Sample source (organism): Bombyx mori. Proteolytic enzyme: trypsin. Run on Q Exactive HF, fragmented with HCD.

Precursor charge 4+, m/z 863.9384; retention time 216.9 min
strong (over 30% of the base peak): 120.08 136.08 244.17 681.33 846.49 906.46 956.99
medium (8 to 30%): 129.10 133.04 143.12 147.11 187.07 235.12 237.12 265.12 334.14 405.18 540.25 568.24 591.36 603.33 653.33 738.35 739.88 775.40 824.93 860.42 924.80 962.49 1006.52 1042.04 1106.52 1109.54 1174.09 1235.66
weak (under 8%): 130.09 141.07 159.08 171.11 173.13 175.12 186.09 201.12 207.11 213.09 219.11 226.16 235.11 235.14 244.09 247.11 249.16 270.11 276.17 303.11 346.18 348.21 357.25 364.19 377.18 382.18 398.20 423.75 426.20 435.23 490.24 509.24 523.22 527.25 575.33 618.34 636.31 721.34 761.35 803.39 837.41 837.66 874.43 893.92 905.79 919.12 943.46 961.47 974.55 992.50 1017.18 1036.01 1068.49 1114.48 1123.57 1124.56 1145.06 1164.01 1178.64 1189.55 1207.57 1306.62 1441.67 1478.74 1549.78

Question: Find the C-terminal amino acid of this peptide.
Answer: Lysine, written K.

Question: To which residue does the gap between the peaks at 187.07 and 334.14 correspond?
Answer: The difference is 147.07, which corresponds to phenylalanine (F), residue mass 147.07.

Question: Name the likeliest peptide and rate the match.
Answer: GEFAYIGPDGVTYAVTYVANEGGFQPSAPHIPK, very strong, 99%

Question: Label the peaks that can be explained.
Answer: 136.08 Imm-Y | 120.08 Imm-F | 846.49 y8 | 244.17 y2 | 956.99 y18++ | 906.46 y17++ | 681.33 b6 | 775.40 y15++ | 334.14 b3 | 568.24 b5 | 824.93 y16++ | 405.18 b4 | 237.12 TY-CO internal | 603.33 PSAPHI internal | 924.80 y27+++ | 591.36 y5 | 129.10 y1-H2O | 265.12 TY internal | 1006.52 y19++ | 1235.66 y12 | 187.07 b2 | 739.88 y14++ | 235.12 PH internal | 147.11 y1 | 143.12 IG-CO internal | 962.49 y28+++ | 1042.04 y20++ | 540.25 a5 | 1174.09 y22++ | 738.35 b7 | 1106.52 b11 | 653.33 a6 | 1441.67 b14 | 423.75 y8++ | 270.11 GPD internal | 1207.57 b12 | 905.79 y26+++ | 159.08 a2 | 1123.57 y21++ | 244.09 NE internal | 219.11 FA internal | 382.18 FAY internal | 348.21 PHI internal | 1549.78 y15 | 974.55 y9 | 346.18 VTY-H2O internal | 226.16 y2-H2O | 201.12 VT internal | 364.19 VTY internal | 207.11 AY-CO internal | 377.18 a4 | 213.09 PD internal | 1189.55 b12-H2O | 618.34 y12++ | 235.11 AY internal | 357.25 y3 | 1478.74 y14 | 1178.64 y11 | 435.23 VTYA internal | 171.11 IG internal | 247.11 TY-H2O internal | 173.13 VT-CO internal | 130.09 y1-NH3 | 186.09 AN internal

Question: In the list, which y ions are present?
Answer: y1, y2, y3, y5, y8, y9, y11, y12, y14, y15, y16, y17, y18, y19, y20, y21, y22, y26, y27 and y28.